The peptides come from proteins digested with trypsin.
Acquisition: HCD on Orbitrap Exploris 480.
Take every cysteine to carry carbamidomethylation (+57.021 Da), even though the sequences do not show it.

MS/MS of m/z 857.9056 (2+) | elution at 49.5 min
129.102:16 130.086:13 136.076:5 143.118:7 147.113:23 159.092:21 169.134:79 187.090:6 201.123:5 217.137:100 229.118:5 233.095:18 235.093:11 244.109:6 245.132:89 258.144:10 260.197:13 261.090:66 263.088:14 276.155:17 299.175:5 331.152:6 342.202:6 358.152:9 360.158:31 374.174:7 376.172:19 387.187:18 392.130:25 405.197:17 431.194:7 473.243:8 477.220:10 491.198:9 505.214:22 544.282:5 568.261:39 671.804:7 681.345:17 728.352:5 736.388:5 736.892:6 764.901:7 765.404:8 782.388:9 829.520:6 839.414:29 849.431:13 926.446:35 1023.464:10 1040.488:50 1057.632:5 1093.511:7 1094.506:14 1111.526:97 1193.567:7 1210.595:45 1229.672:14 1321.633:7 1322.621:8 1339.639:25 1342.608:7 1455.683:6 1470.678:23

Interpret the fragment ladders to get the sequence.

The uncharged mass of the precursor at m/z 857.9056 (2+) is 1713.797 Da.

The y-ion series, read from the C-terminus, with a start of 19.018 (water plus a proton):
y1 147.113: +128.095 = K
y2 276.155: +129.042 = E
y3 405.197: +129.042 = E
y4 568.261: +163.064 = Y
y5 681.345: +113.084 = L/I
y6 782.388: +101.043 = T
y7 839.414: +57.026 = G
y8 926.446: +87.032 = S
y9 1040.488: +114.042 = N
y10 1111.526: +71.038 = A
y11 1210.595: +99.069 = V
y12 1339.639: +129.044 = E
y13 1470.678: +131.039 = M
Subtract the last y ion from the whole peptide (MH+): 244.13 = a gap that could be F + P, or L/I + M

The b series goes from the N-terminus, and its starting value is a proton (1.007):
b2 245.132: +244.125 = a gap that could be F + P, or L/I + M
b3 376.172: +131.040 = M
b4 505.214: +129.042 = E

Putting the steps together: {244.125}MEVANSGTLYEEK. This is not a full sequence. Read L as L or I.

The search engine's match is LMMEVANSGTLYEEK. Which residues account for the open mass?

Gap 244.125 -> LM (244.125)
Its calculated mass is 1713.795 Da, and the precursor gives 1713.797.

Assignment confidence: 99%
Matched peaks:
- 147.113: y1
- 276.155: y2
- 405.197: y3
- 568.261: y4
- 681.345: y5
- 782.388: y6
- 839.414: y7
- 926.446: y8
- 1040.488: y9
- 1111.526: y10
- 1210.595: y11
- 1339.639: y12
- 1470.678: y13
- 245.132: b2
- 376.172: b3
- 505.214: b4
- 129.102: y1-H2O
- 130.086: y1-NH3
- 258.144: y2-H2O
- 387.187: y3-H2O
- 1023.464: y9-NH3
- 1093.511: y10-H2O
- 1094.506: y10-NH3
- 1193.567: y11-NH3
- 1321.633: y12-H2O
- 1322.621: y12-NH3
- 217.137: a2
- 477.220: a4
- 201.123: internal EV-CO
- 229.118: internal EV
- 233.095: internal ME-CO
- 235.093: internal MM-CO
- 261.090: internal ME
- 263.088: internal MM
- 360.158: internal MEV
- 392.130: internal MME
- 431.194: internal MEVA
- 491.198: internal MMEV
- 136.076: imm Y